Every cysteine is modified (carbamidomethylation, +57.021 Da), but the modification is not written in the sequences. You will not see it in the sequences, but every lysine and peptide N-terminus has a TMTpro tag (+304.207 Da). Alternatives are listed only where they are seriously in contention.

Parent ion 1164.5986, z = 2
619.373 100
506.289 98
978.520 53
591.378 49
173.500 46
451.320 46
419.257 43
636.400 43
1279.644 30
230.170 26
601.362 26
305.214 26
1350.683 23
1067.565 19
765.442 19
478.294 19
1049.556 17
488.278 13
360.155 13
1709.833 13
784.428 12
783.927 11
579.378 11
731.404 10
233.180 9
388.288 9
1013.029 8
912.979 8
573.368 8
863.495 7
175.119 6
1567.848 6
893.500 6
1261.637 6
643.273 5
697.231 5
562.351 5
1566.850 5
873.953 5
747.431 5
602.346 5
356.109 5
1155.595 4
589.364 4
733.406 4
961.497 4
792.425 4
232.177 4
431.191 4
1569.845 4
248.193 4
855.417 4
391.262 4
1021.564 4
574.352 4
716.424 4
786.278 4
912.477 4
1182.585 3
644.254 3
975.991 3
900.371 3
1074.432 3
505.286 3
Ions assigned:
ion	m/z
y1	451.320
y2	579.378
y3	636.400
y4	765.442
y5	893.500
y7	1067.565
y8	1182.585
y9	1279.644
y10	1350.683
y13	1709.833
y13²⁺	855.417
b1	419.257
b2	506.289
b3	619.373
b4	716.424
b5	863.495
b6	978.520
b7	1049.556
b9	1261.637
y2-NH3	562.351
y4-H2O	747.431
b2-H2O	488.278
b3-H2O	601.362
b3-NH3	602.346
b6-NH3	961.497
a1	391.262
a2	478.294
a3	591.378
a7	1021.564
p-H2O²⁺	1155.595
internal PFD	360.155
internal PFDA	431.191
internal PFDAPD	643.273
internal PDSSQE	644.254
intact tag	305.214
Candidate sequences: {"NSLPFDAPDSSQEGQK": "confident, 99%"}
Modified residues: only the fixed ones; Formula: C88[13C]14H160N22[15N]4O35; Matched intensity: 76%; Bond coverage: 14 of 15; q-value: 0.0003; Protein: Hyccin PI4KA lipid kinase complex subunit 2 (Hycc2, A0ABK0LQQ4); Taxon: Rattus norvegicus; Observed mass: 2327.183 Da

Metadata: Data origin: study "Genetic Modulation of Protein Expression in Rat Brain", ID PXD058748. Organism: Rattus norvegicus. enzyme=trypsin. Acquisition: HCD on Orbitrap Fusion.